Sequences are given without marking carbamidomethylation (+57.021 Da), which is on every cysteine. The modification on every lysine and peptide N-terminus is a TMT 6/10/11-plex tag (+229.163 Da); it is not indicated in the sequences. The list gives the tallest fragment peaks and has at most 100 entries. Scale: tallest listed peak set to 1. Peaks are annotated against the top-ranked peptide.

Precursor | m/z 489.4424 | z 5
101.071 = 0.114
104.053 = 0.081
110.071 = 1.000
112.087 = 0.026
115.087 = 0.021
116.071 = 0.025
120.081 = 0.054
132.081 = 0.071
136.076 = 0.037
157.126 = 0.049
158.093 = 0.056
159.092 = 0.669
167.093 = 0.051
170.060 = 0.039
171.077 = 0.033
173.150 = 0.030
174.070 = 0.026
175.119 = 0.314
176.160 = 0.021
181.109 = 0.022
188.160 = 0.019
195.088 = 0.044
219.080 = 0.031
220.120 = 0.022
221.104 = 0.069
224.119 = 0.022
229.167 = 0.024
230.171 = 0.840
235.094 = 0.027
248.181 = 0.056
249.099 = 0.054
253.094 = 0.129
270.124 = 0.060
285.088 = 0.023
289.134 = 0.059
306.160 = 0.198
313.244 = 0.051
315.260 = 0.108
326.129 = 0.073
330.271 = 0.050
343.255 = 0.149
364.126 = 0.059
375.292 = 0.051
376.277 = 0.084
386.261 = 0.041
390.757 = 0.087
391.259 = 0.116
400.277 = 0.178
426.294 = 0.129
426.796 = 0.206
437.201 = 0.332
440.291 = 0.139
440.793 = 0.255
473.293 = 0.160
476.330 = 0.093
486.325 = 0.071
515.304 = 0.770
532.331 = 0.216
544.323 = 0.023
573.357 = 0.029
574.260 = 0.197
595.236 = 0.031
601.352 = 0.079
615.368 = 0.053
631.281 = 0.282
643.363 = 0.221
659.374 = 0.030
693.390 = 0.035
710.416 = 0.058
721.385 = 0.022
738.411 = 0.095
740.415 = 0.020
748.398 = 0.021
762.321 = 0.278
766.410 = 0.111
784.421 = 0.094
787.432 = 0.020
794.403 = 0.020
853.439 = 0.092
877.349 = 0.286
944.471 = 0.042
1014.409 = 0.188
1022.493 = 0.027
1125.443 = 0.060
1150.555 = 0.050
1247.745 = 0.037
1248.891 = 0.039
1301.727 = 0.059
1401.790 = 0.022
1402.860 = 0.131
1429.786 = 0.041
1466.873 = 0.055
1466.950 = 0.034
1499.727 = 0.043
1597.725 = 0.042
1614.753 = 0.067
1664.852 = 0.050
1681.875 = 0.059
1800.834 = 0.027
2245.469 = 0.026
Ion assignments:
175.119 → y1 +R
306.160 → y2 +M
437.201 → y3 +M
574.260 → y4 +H
631.281 → y5 +G
762.321 → y6 +M
877.349 → y7 +D
1014.409 → y8 +H
1499.727 → y10 +KQ
1614.753 → y11 +D
1800.834 → y12 +W
343.255 → b1 +I
400.277 → b2 +G
515.304 → b3 +D
643.363 → b4 +Q
944.471 → b6 +WD
1301.727 → b7 +K
1429.786 → b8 +Q
1681.875 → b10 +HD
158.093 → y1-NH3
289.134 → y2-NH3
1125.443 → y9-NH3
1597.725 → y11-NH3
1664.852 → b10-NH3
315.260 → a1
615.368 → a4
1401.790 → a8
167.093 → int(GH-CO)
195.088 → int(GH)
253.094 → int(HD)
326.129 → int(MGH)
473.293 → int(DK)
486.325 → int(KQ)
601.352 → int(DKQ)
659.374 → int(WDK)
738.411 → int(DKQH)
787.432 → int(QWDK)
101.071 → immonium Q
104.053 → immonium M
110.071 → immonium H
112.087 → immonium R-NH3
159.092 → immonium W
230.171 → whole tag
Proposed sequence: IGDQWDKQHDMGHMMR, 99%
Calculated mass: 2442.1761 Da; Mass error: -0.2 ppm; Matched intensity: 69%; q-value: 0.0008; Protein: Fibronectin (FN1, P02751); Taxon: Homo sapiens; Order not fixed by the main ion series: none

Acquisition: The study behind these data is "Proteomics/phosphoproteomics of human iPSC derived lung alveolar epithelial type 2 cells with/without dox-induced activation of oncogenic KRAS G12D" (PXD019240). The origin of the sample is Homo sapiens. Conditions of this sample: strain: iPSC line with NKX2-1 GFP and SFTPC tdTomato reporters; material: iPSC-derived alveolar epithelial type 2 cells; genotype: doxycycline-inducible KRAS G12D in AAVS1; extract: whole proteome; tmt mix: doxycycline vs vehicle. The protease used was trypsin. Instrument of acquisition: Q Exactive HF-X. Where isotope peaks gave a fragment's charge, it was converted to its singly charged m/z.